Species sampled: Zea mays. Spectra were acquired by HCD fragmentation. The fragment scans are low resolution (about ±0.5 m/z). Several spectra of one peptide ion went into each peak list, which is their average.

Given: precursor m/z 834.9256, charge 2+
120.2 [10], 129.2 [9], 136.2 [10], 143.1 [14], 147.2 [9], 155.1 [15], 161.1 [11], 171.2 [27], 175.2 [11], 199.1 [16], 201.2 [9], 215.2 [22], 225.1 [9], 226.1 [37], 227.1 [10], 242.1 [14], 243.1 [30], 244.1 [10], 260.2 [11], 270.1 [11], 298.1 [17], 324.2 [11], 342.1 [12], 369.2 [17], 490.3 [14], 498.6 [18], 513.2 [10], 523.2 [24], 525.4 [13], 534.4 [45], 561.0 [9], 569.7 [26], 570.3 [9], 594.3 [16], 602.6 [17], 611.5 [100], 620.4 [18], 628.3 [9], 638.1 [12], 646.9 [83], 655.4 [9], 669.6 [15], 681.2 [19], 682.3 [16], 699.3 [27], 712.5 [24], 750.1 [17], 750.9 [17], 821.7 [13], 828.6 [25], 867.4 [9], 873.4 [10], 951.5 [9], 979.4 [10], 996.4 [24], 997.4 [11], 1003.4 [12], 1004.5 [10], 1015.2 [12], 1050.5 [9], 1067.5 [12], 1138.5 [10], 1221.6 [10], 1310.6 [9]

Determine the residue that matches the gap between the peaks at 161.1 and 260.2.
Gap: 99.1 | Match: valine (V) | Residue mass: 99.1

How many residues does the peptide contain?
Its length is 18 residues.

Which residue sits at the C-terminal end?
It is alanine (A).

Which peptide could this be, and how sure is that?
* ELVGDNAPAEAATAVVAA	secure, 99%

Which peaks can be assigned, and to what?
243.1: b2, 699.3: b7, 996.4: b10, 215.2: a2, 681.2: b7-H2O, 143.1: y2-H2O, 242.1: y3-H2O, 1067.5: b11, 342.1: b3, 997.4: b10 isotope, 260.2: y3, 324.2: b3-H2O, 161.1: y2, 1221.6: b13-H2O, 1138.5: b12, 873.4: y10, 979.4: b10-NH3, 513.2: y6-H2O, 867.4: b9, 1310.6: b14, 225.1: b2-H2O, 1050.5: b11-NH3, 628.3: b6

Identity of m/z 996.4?
The identity of the m/z 996.4 peak is b10: the first 10 residues (ELVGDNAPAE), charge 1+.